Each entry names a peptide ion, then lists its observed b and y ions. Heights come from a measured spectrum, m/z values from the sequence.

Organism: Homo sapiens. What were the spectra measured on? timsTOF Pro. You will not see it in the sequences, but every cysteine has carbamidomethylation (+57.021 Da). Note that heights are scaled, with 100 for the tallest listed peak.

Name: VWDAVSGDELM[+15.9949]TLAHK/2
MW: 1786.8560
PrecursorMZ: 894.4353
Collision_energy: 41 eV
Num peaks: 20
284.172 84 y2
286.155 64 b2
355.209 51 y3
401.182 100 b3
468.293 28 y4
472.219 91 b4
569.341 80 y5
571.287 55 b5
658.320 46 b6
715.341 44 b7
716.376 17 y6
829.460 70 y7
830.368 67 b8
958.503 37 y8
1072.495 67 b10
1073.530 24 y9
1130.551 86 y10
1217.583 44 y11
1219.530 28 b11
1320.578 43 b12

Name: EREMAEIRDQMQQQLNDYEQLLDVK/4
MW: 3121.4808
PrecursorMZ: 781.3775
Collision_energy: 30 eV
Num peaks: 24
361.208 10 y3
422.742 19 y7++
474.292 24 y4
587.376 42 y5
618.809 30 y10++
629.796 28 b10++
675.351 51 y11++
695.316 31 b11++
715.435 15 y6
759.345 100 b12++
803.410 26 y13++
823.375 41 b13++
844.477 15 y7
867.439 23 y14++
887.404 29 b14++
943.946 24 b15++
1000.967 39 b16++
1007.541 23 y8
1058.481 34 b17++
1122.568 12 y9
1140.013 28 b18++
1189.094 23 y19++
1236.611 15 y10
1477.753 13 y12

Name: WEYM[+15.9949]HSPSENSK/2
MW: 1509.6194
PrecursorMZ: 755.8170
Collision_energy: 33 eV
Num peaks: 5
479.193 49 b3
564.262 49 y5
626.228 24 b4
748.347 100 y7
885.406 44 y8

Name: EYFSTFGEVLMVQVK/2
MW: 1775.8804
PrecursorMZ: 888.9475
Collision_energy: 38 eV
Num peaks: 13
293.113 100 b2
374.240 74 y3
473.308 32 y4
527.214 48 b4
604.349 54 y5
717.433 55 y6
775.330 50 b6
816.501 20 y7
832.351 12 b7
1002.565 55 y9
1149.634 40 y10
1173.546 23 b10
1337.713 29 y12

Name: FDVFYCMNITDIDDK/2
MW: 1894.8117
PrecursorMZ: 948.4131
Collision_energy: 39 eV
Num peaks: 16
362.171 61 b3
377.167 48 y3
490.251 41 y4
509.239 82 b4
605.278 61 y5
672.303 43 b5
706.325 100 y6
819.409 22 y7
832.333 18 b6
933.452 22 y8
963.374 57 b7
1064.493 25 y9
1077.417 49 b8
1190.501 41 b9
1224.524 42 y10
1387.587 18 y11

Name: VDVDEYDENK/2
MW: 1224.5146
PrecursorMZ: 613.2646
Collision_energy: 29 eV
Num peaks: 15
215.103 41 b2
261.156 26 y2
314.171 34 b3
390.198 48 y3
429.198 34 b4
505.225 65 y4
558.241 46 b5
668.289 54 y5
797.331 100 y6
836.331 3 b7
912.358 72 y7
965.373 25 b8
1011.427 37 y8
1079.416 14 b9
1126.453 39 y9

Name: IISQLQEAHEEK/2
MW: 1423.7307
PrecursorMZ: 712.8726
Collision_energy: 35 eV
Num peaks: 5
442.266 26 b4
555.350 56 b5
870.395 100 y7
1149.590 56 b10
1311.654 34 y11

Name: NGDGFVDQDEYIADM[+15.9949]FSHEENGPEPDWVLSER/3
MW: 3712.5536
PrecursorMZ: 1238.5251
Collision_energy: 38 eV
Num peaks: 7
504.278 37 y4
590.257 54 b6
603.346 82 y5
642.815 85 y11++
904.452 100 y7
1145.490 33 y19++
1227.600 23 y10